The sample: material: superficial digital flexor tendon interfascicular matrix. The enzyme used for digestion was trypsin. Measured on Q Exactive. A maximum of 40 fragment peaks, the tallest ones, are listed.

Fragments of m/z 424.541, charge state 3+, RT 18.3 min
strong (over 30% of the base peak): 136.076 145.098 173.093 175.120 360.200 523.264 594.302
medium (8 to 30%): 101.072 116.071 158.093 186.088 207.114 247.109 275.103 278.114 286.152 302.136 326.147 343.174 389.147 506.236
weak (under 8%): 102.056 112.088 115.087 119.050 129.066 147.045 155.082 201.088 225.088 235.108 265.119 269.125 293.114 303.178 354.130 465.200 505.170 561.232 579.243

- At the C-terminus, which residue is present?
  Arginine, i.e. R.

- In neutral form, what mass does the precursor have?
  1270.601 Da. Working: subtract the proton mass 1.00728 from the m/z, then multiply by 3.

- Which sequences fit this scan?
  - TAEYNVAYGQR, probability 99%

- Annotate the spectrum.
  175.120 → y1+ +R
303.178 → y2+ +Q
360.200 → y3+ +G
523.264 → y4+ +Y
594.302 → y5+ +A
173.093 → b2+ +TA
302.136 → b3+ +E
465.200 → b4+ +Y
579.243 → b5+ +N
158.093 → y1-NH3+
286.152 → y2-NH3+
343.174 → y3-NH3+
506.236 → y4-NH3+
155.082 → b2-H2O+
561.232 → b5-H2O+
145.098 → a2+
186.088 → internal-GQ
201.088 → internal-AE
207.114 → internal-AY-CO
235.108 → internal-AY
265.119 → internal-EY-CO
275.103 → internal-EY-H2O
278.114 → internal-YN
293.114 → internal-EY
101.072 → imm. Q
102.056 → imm. E
112.088 → imm. R-NH3
136.076 → imm. Y

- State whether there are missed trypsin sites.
  No missed cleavages.

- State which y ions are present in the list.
  y1, y2, y3, y4 and y5.